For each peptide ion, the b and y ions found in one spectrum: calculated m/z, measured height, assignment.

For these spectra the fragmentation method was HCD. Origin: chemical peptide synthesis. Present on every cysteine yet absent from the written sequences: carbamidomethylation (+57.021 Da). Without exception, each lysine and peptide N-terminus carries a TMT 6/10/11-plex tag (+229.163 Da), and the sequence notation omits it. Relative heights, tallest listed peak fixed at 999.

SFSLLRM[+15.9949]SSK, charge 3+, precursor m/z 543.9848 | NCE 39
317.202(313) "b1";376.276(607) "y1";463.308(999) "y2";464.271(196) "b2";467.290(685) "b6²⁺";540.807(20) "b7²⁺";
550.340(940) "y3";551.303(803) "b3";583.842(20) "y8²⁺";664.387(960) "b4";777.471(313) "b5"

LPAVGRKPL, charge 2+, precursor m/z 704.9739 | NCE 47
343.254(999) "b1";412.271(40) "b6²⁺";440.307(90) "b2";449.805(10) "y6²⁺";511.344(250) "b3";533.850(100) "y8²⁺";
586.413(230) "y3";590.900(10) "b7²⁺";610.413(150) "b4";742.514(50) "y4";799.535(70) "y5";823.535(110) "b6";
898.604(30) "y6";969.641(40) "y7";1066.693(470) "y8";1180.793(20) "b7"

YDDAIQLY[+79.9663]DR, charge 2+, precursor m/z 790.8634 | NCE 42
175.119(999) "y1";290.146(100) "y2";393.234(150) "b1";508.260(290) "b2";533.176(70) "y3";623.287(819) "b3";
646.260(90) "y4";694.325(619) "b4";774.318(10) "y5";807.409(290) "b5";887.402(40) "y6";935.467(160) "b6";
958.439(250) "y7";1048.551(20) "b7";1073.466(90) "y8";1188.493(40) "y9"

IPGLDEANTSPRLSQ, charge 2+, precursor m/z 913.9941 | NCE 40
147.076(70) "y1";234.108(60) "y2";343.254(999) "b1";347.193(20) "y3";440.307(20) "b2";497.328(50) "b3";
503.294(20) "y4";600.346(190) "y5";610.413(40) "b4";687.378(100) "y6";725.440(80) "b5";788.426(70) "y7";
854.482(40) "b6";902.469(60) "y8";925.519(20) "b7";973.506(140) "y9";1102.549(230) "y10";1217.576(50) "y11";
1330.660(20) "y12";1387.681(50) "y13";1484.734(310) "y14"

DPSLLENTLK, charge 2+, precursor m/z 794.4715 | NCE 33
345.197(999) "b1";376.276(310) "y1";442.250(30) "b2";489.360(110) "y2";529.282(70) "b3";590.407(90) "y3";
622.377(80) "y9²⁺";642.366(140) "b4";704.450(170) "y4";755.450(140) "b5";833.493(160) "y5";884.493(110) "b6";
946.577(120) "y6";998.536(50) "b7";1059.661(30) "y7";1099.583(50) "b8";1146.693(20) "y8";1212.667(40) "b9";
1243.746(300) "y9"

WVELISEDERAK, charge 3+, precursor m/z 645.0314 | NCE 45
302.211(230) "y3²⁺";366.732(699) "y4²⁺";376.276(490) "y1";416.250(639) "b1";424.245(50) "y5²⁺";447.313(569) "y2";
515.318(410) "b2";532.283(20) "y7²⁺";588.825(20) "y8²⁺";603.414(80) "y3";644.361(999) "b3";645.367(350) "y9²⁺";
709.888(30) "y10²⁺";732.457(270) "y4";757.445(410) "b4";847.484(40) "y5";870.529(80) "b5";957.561(30) "b6";
976.526(20) "y6";1063.558(130) "y7";1176.642(70) "y8";1201.630(30) "b8";1289.726(50) "y9";1418.769(70) "y10";
1517.837(40) "y11"

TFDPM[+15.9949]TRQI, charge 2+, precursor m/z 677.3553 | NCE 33
260.160(10) "y2";331.218(60) "b1";416.262(30) "y3";478.286(30) "b2";517.309(10) "y4";547.779(50) "b7²⁺";
593.313(999) "b3";611.808(30) "b8²⁺";761.397(370) "y6";837.401(20) "b5";1023.493(10) "y8"

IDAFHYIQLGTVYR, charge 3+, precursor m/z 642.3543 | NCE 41
175.119(200) "y1";338.182(40) "y2";343.254(90) "b1";407.226(320) "b5²⁺";437.251(30) "y3";458.281(290) "b2";
488.758(80) "b6²⁺";529.318(509) "b3";538.298(20) "y4";545.300(10) "b7²⁺";595.320(150) "y5";609.329(20) "b8²⁺";
676.387(999) "b4";708.404(150) "y6";813.446(110) "b5";836.462(210) "y7";949.547(190) "y8";1112.610(130) "y9";
1249.669(10) "y10"